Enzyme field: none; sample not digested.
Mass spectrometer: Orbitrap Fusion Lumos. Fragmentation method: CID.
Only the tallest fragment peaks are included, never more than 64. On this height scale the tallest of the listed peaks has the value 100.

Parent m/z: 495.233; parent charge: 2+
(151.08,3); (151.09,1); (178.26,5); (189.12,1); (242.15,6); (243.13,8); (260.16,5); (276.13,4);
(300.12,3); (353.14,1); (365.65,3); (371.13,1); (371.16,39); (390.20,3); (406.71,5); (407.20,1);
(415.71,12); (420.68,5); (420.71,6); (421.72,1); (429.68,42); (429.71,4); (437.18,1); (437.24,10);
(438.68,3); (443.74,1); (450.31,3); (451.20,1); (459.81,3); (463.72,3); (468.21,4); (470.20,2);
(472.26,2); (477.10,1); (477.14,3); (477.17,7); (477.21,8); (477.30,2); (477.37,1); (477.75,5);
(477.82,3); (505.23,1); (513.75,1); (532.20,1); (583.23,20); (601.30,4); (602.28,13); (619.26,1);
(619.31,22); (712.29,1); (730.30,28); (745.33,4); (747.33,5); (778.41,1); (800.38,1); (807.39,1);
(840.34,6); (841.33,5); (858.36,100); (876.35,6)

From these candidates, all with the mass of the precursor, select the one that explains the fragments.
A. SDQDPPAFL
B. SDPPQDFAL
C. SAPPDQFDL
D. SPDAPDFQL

It's D: SPDAPDFQL. A count of matched b and y ions gives 1 for A, 2 for B, 2 for C and 8 for D.

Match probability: 0.99
Peak labels: 242.15 = y2-H2O; 243.13 = y2-NH3; 260.16 = y2; 276.13 = FQ internal; 300.12 = b3; 353.14 = b4-H2O; 371.16 = b4; 390.20 = y3-NH3; 468.21 = b5; 505.23 = y4-NH3; 583.23 = b6; 601.30 = y5-H2O; 602.28 = y5-NH3; 619.31 = y5; 712.29 = b7-H2O; 730.30 = b7; 841.33 = b8-NH3; 858.36 = b8